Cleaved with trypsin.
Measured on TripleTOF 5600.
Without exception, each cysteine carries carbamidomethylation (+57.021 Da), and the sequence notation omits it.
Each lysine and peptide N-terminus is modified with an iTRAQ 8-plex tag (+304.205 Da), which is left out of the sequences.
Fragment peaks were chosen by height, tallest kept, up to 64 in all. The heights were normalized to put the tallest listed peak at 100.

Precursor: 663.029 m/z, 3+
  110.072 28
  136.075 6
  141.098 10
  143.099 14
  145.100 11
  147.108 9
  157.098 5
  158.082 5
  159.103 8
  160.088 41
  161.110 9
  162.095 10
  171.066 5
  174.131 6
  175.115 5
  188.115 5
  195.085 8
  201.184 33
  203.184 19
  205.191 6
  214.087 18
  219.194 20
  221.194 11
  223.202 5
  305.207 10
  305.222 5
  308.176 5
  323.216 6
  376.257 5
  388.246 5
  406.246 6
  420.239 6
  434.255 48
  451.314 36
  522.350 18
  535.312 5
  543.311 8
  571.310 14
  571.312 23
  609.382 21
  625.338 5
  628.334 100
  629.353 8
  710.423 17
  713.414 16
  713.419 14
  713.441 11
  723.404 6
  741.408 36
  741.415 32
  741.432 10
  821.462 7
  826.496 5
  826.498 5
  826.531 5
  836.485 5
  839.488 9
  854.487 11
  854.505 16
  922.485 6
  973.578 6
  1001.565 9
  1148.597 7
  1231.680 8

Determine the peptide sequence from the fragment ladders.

Precursor at m/z 663.029 and 3+, hence neutral mass 1986.065 Da.

Reading from the C-terminal end, the y series starts at water plus a proton (19.018):
y1 451.314: +432.296 = K(+304.21)
y2 522.350: +71.036 = A
y3 609.382: +87.032 = S
y4 710.423: +101.041 = T
From the last y ion to the whole peptide (MH+): 1276.65 = an unassigned stretch

b series, N-terminal end first, starting from the mass of a proton (1.007):
b1 434.255: +433.248 = E with the terminal +304.21
b2 571.312: +137.057 = H
b3 628.334: +57.022 = G
b4 741.415: +113.081 = L/I
b5 854.505: +113.090 = L/I
b6 1001.565: +147.060 = F
b7 1148.597: +147.032 = M(+15.99)

Between the cleavages of b 1148.597 and y 710.423, by the precursor mass: 129.06 = E

The peptide that matches is EHGLIFM[Oxidation]ETSAK, with a calculated mass of 1986.071 Da. The mass differences alone cannot distinguish L from I.

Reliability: 99%
Fragment ions: 110.072 -> immonium H; 195.085 -> int HG; 420.239 -> y_5²⁺; 434.255 -> b_1; 451.314 -> y_1; 522.350 -> y_2; 543.311 -> a_2; 571.312 -> b_2; 609.382 -> y_3; 628.334 -> b_3; 710.423 -> y_4; 713.419 -> a_4; 723.404 -> b_4-H2O; 741.415 -> b_4; 821.462 -> y_5-H2O; 826.498 -> a_5; 836.485 -> b_5-H2O; 854.505 -> b_5; 1001.565 -> b_6; 1148.597 -> b_7